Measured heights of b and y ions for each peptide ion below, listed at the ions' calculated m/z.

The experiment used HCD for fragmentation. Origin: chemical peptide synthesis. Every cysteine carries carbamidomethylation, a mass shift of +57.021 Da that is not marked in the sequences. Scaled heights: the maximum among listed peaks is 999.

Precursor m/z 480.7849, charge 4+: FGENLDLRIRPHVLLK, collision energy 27
(147.113,50) (y1)
(205.097,60) (b2)
(260.197,20) (y2)
(415.615,270) (y10+++)
(491.652,20) (y12+++)
(516.620,10) (b13+++)
(529.667,110) (y13+++)
(554.314,10) (b14+++)
(572.681,230) (y14+++)
(591.688,999) (y15+++)
(622.919,20) (y10++)
(676.294,30) (b6)
(724.891,10) (b12++)
(774.426,10) (b13++)
(830.968,10) (b14++)

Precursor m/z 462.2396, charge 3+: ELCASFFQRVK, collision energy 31
(147.113,140) (y1)
(243.134,50) (b2)
(246.181,60) (y2)
(265.674,20) (y4++)
(339.208,280) (y5++)
(402.282,200) (y3)
(412.742,450) (y6++)
(456.259,809) (y7++)
(491.777,889) (y8++)
(530.341,599) (y4)
(571.792,919) (y9++)
(628.334,50) (y10++)
(677.409,999) (y5)
(824.478,370) (y6)
(911.510,609) (y7)
(982.547,120) (y8)

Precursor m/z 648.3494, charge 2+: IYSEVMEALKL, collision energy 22
(132.102,40) (y1)
(260.197,200) (y2)
(277.155,380) (b2)
(364.187,90) (b3)
(373.281,30) (y3)
(444.318,30) (y4)
(493.229,40) (b4)
(510.276,30) (y9++)
(582.802,150) (b10++)
(591.807,40) (y10++)
(592.298,100) (b5)
(704.401,170) (y6)
(723.338,30) (b6)
(803.470,110) (y7)
(852.381,30) (b7)
(923.418,100) (b8)
(932.512,110) (y8)
(1019.544,999) (y9)
(1036.502,200) (b9)
(1164.597,20) (b10)
(1182.608,160) (y10)

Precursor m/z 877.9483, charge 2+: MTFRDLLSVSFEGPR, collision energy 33
(175.119,10) (y1)
(329.193,70) (y3)
(651.292,20) (b5)
(692.336,20) (y6)
(878.437,999) (y8)
(991.521,20) (y9)
(1104.605,20) (y10)
(1219.632,20) (y11)
(1426.703,40) (b12)

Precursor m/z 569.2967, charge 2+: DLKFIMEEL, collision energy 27
(132.102,999) (y1)
(229.118,194) (b2)
(261.145,265) (y2)
(357.213,102) (b3)
(374.707,31) (b6++)
(390.187,112) (y3)
(439.228,143) (b7++)
(503.749,71) (b8++)
(504.282,214) (b4)
(511.783,41) (y8++)
(521.228,235) (y4)
(617.366,571) (b5)
(748.406,469) (b6)
(781.380,31) (y6)
(877.449,642) (b7)
(909.475,265) (y7)
(1006.491,591) (b8)

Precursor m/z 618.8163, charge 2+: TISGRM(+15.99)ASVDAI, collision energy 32
(132.102,720) (y1)
(203.139,534) (y2)
(215.139,837) (b2)
(302.171,93) (b3)
(318.166,93) (y3)
(515.294,139) (b5)
(517.750,209) (b10++)
(662.329,93) (b6)
(919.467,465) (b9)
(935.461,139) (y9)
(1022.494,953) (y10)
(1034.494,999) (b10)
(1105.531,395) (b11)

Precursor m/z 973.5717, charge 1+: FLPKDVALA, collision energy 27
(261.160,50) (b2)
(358.213,40) (b3)
(601.334,190) (b5)
(616.366,20) (y6)
(700.403,460) (b6)
(713.419,999) (y7)
(771.440,380) (b7)
(826.503,20) (y8)
(884.524,490) (b8)

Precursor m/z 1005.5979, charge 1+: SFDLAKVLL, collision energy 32
(235.108,100) (b2)
(245.186,20) (y2)
(350.135,999) (b3)
(463.219,410) (b4)
(472.349,200) (y4)
(534.256,569) (b5)
(543.386,60) (y5)
(656.471,20) (y6)
(662.351,120) (b6)
(761.419,979) (b7)
(874.503,260) (b8)

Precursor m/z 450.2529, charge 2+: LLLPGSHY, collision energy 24
(227.175,729) (b2)
(280.627,100) (y5++)
(319.140,40) (y2)
(337.169,190) (y6++)
(340.259,100) (b3)
(463.194,40) (y4)
(560.246,999) (y5)
(673.330,460) (y6)
(786.414,70) (y7)

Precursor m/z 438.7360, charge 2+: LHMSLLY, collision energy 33
(182.081,999) (y1)
(251.150,440) (b2)
(295.165,100) (y2)
(382.191,300) (b3)
(469.223,360) (b4)
(582.307,350) (b5)
(695.391,70) (b6)

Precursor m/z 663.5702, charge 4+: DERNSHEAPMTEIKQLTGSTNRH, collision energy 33
(156.077,799) (y1)
(245.077,70) (b2)
(312.178,10) (y2)
(336.165,20) (y6++)
(370.160,420) (b6++)
(386.688,30) (y7++)
(401.178,20) (b3)
(426.221,20) (y3)
(434.681,999) (b7++)
(443.230,10) (y8++)
(470.199,769) (b8++)
(507.260,30) (y9++)
(515.221,10) (b4)
(518.726,110) (b9++)
(527.268,40) (y4)
(571.630,100) (y15+++)
(584.246,100) (b10++)
(589.609,60) (b15+++)
(595.309,20) (y16+++)
(602.253,100) (b5)
(614.300,90) (y5)
(627.304,40) (b16+++)
(627.849,50) (y11++)
(634.770,50) (b11++)
(671.322,320) (y6)
(692.371,20) (y12++)
(699.291,260) (b12++)
(739.312,150) (b6)
(742.894,90) (y13++)
(755.833,60) (b13++)
(772.370,370) (y7)
(808.415,70) (y14++)
(819.881,40) (b14++)
(856.941,280) (y15++)
(868.354,140) (b7)
(885.454,220) (y8)
(892.460,60) (y16++)
(939.391,210) (b8)
(1013.512,130) (y9)
(1141.607,50) (y10)

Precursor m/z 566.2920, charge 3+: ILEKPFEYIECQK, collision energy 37
(147.113,151) (y1)
(227.175,313) (b2)
(275.171,212) (y2)
(339.168,20) (y5++)
(356.218,61) (b3)
(429.242,10) (b7++)
(435.202,757) (y3)
(564.245,999) (y4)
(607.282,212) (y9++)
(671.329,182) (y10++)
(677.329,545) (y5)
(728.434,30) (b6)
(735.850,10) (y11++)
(792.392,20) (y12++)
(840.392,444) (y6)
(857.477,131) (b7)
(969.435,282) (y7)
(1020.540,71) (b8)
(1116.503,212) (y8)
(1213.556,706) (y9)
(1341.651,20) (y10)

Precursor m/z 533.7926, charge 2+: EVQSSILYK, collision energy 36
(147.113,509) (y1)
(229.118,260) (b2)
(310.176,999) (y2)
(357.177,30) (b3)
(423.260,599) (y3)
(536.344,130) (y4)
(623.376,290) (y5)
(710.408,699) (y6)
(838.467,260) (y7)